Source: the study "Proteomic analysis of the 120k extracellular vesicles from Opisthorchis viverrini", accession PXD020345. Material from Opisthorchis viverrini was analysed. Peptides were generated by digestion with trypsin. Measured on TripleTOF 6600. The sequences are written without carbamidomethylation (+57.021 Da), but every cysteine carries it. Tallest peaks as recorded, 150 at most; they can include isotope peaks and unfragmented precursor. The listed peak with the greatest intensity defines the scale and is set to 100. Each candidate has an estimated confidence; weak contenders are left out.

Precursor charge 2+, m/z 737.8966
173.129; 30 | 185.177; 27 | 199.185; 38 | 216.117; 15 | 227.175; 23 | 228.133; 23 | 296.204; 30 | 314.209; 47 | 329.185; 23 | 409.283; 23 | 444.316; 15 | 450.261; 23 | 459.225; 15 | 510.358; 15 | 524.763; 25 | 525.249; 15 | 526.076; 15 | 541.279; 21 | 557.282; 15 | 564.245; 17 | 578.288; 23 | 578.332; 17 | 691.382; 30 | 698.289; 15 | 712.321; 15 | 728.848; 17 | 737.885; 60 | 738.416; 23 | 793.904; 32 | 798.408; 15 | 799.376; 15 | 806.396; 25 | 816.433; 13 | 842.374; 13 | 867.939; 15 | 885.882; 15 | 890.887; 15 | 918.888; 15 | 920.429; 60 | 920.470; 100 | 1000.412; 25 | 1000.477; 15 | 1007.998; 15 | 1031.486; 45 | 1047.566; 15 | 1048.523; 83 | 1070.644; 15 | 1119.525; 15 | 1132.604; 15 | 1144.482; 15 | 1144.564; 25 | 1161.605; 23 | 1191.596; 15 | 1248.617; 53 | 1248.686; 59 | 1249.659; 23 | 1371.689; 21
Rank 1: LLSIQNDLQAMTK
Certainty: 99%
Modified residues: none
Formula: C63H111N17O21S
Theoretical neutral mass: 1473.7861 Da
Intensity explained: 42%
Cleavages seen: 7 of 12
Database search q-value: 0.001
Neutral mass: 1473.779 Da
Residues whose order the peaks leave open: Q9-K13
Assignments:
ion	m/z
y8	920.470
y9	1048.523
y11	1248.617
b3	314.209
y9-NH3	1031.486
a2	199.185
y6	691.382
b3-H2O	296.204
y10-NH3	1144.564
y9++	524.763
y7	806.396
y5	578.288
b2	227.175
int SIQ	329.185
b4-H2O	409.283
y10	1161.605